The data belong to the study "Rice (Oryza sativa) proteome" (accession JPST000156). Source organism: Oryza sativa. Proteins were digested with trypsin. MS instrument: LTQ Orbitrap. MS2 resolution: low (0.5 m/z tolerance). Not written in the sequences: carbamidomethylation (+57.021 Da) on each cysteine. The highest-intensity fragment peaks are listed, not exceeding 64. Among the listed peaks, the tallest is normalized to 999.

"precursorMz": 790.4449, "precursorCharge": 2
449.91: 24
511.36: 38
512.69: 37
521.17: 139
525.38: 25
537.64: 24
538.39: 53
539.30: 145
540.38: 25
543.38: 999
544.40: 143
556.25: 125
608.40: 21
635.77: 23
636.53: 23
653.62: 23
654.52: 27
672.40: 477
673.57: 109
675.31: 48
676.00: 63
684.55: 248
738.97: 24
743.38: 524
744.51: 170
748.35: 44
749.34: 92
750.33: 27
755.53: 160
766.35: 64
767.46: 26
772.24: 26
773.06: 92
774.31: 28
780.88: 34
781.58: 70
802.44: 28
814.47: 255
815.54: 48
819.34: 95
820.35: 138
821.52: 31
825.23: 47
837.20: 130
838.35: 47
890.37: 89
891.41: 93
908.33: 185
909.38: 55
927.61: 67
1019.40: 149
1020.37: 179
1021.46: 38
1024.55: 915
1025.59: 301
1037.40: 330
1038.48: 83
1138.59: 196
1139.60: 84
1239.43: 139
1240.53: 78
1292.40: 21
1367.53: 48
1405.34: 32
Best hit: LVGATNPLAAEPGTIR
Confidence: very strong
PTMs: none
Elemental formula: C69H118N20O22
Calculated monoisotopic mass: 1578.8730 Da
Precursor mass error: +1.4 ppm
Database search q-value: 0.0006
Protein match: Nucleoside diphosphate kinase (Os10g0563700, A3C7D3)
Protein positions: 89-104
Fragment matches: 543.38 is y(5); 672.40 is y(6); 743.38 is y(7); 814.47 is y(8); 927.61 is y(9); 1024.55 is y(10); 1138.59 is y(11); 1239.43 is y(12); 684.55 is y(14)++; 556.25 is b(6); 766.35 is b(8); 908.33 is b(10); 1037.40 is b(11); 525.38 is y(5)-H2O; 538.39 is b(6)-H2O; 539.30 is b(6)-NH3; 748.35 is b(8)-H2O; 749.34 is b(8)-NH3; 819.34 is b(9)-H2O; 820.35 is b(9)-NH3; 890.37 is b(10)-H2O; 891.41 is b(10)-NH3; 1019.40 is b(11)-H2O; 1020.37 is b(11)-NH3; 781.58 is precursor-H2O++; 540.38 is b(6)-NH3 M+1; 544.40 is y(5) M+1; 673.57 is y(6) M+1; 744.51 is y(7) M+1; 750.33 is b(8)-NH3 M+1; 767.46 is b(8) M+1; 815.54 is y(8) M+1; 821.52 is b(9)-NH3 M+1; 1021.46 is b(11)-NH3 M+1; 1025.59 is y(10) M+1; 1038.48 is b(11) M+1; 1139.60 is y(11) M+1; 1240.53 is y(12) M+1